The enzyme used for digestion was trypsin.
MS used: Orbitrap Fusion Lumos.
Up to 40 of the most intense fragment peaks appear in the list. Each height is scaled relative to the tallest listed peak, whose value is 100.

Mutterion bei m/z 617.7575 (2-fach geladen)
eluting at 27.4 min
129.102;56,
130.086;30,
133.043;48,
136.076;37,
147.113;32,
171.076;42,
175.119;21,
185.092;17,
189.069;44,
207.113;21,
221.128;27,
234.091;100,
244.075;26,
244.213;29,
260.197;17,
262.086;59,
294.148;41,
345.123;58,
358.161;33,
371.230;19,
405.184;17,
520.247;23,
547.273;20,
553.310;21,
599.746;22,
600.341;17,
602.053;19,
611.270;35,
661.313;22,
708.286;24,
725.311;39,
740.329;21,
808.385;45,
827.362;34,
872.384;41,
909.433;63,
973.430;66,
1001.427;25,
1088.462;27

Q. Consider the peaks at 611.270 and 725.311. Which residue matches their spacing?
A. The gap amounts to 114.041; the matching residue is asparagine (N) at residue mass 114.043.

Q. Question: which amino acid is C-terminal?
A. K (lysine).

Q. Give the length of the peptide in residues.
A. Residues: 10.

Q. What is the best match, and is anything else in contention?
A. C[Carbamidomethyl]TTFNTSEM[Oxidation]K
Posterior probability: 99%
Alternative assignments: nothing close

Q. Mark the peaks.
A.
| m/z | ion |
|---|---|
| 129.102 | y1-H2O |
| 130.086 | y1-NH3 |
| 133.043 | a1 |
| 147.113 | y1 |
| 234.091 | a2 |
| 244.075 | b2-H2O |
| 262.086 | b2 |
| 294.148 | y2 |
| 345.123 | b3-H2O |
| 405.184 | y3-H2O |
| 547.273 | y5-CH4SO |
| 611.270 | y5 |
| 661.313 | y6-CH4SO |
| 708.286 | y6-NH3 |
| 725.311 | y6 |
| 808.385 | y7-CH4SO |
| 872.384 | y7 |
| 909.433 | y8-CH4SO |
| 973.430 | y8 |

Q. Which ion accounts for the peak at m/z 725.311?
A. m/z 725.311 is identified as y6, representing the last 6 residues (NTSEMK), charge 1+.

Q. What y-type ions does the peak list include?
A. y1, y2, y5, y6, y7 and y8.

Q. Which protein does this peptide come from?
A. HEAT repeat domain containing protein (EHI_064450, C4M0B4), residues 530 to 539.